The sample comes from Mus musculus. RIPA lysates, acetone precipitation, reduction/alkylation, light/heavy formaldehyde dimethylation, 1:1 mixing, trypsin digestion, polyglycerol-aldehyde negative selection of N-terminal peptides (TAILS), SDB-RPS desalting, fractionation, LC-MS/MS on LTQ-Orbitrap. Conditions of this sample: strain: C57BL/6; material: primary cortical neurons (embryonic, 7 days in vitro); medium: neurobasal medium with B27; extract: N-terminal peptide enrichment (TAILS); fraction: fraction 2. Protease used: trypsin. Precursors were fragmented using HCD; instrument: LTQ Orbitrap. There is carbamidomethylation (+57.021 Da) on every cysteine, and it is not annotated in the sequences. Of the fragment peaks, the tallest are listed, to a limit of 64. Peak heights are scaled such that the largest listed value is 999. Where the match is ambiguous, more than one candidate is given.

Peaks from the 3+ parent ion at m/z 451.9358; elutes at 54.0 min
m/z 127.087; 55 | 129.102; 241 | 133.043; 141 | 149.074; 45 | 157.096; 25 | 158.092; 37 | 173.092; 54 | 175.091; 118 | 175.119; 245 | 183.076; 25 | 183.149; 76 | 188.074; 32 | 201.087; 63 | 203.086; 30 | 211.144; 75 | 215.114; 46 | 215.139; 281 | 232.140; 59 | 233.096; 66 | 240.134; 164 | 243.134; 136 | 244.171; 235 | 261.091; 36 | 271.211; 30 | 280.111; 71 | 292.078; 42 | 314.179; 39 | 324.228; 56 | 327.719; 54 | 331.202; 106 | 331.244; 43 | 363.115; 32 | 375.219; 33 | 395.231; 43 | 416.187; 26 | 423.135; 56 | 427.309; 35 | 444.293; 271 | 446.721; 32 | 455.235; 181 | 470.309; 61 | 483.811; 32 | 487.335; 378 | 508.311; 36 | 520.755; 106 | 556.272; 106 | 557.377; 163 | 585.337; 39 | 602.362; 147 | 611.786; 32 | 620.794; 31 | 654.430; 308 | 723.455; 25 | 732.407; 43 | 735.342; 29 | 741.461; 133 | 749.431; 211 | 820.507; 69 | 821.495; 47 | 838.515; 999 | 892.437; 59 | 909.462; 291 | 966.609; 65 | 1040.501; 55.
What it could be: none found
Measured neutral mass: 1352.786 Da